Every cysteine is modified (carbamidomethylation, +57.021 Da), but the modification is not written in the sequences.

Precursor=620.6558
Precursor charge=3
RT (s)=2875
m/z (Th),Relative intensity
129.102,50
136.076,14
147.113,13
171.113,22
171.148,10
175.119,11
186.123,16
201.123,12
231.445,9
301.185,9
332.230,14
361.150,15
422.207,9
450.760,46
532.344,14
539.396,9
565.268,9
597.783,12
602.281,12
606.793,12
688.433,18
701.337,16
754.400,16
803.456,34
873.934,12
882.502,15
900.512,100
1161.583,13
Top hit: IGTAVQECTPN[+0.9840]GVTVGKK
Confidence in the match: very high
Monoisotopic mass: 1858.9459 Da | Error: -0.2 ppm | Bond coverage: 9 of 17 | Protein's organism: Bacillus atrophaeus
Fragment ions: y1 = 147.113; y3 = 332.230; y5 = 532.344; y7 = 688.433; y8 = 803.456; y9 = 900.512; y9^2+ = 450.760; y11 = 1161.583; y17^2+ = 873.934; b2 = 171.113; y1-H2O = 129.102; y9-H2O = 882.502; y13-NH3^2+ = 701.337; internal GK = 186.123; internal VT = 201.123

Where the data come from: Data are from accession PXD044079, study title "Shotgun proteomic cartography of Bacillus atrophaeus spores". The sample was prepared from Bacillus atrophaeus ATCC 9372. Sample details: strain: ATCC 9372; material: spores; extract: SDS-PAGE single band, trypsin digest. Proteolysis: trypsin. Which instrument? Q Exactive HF.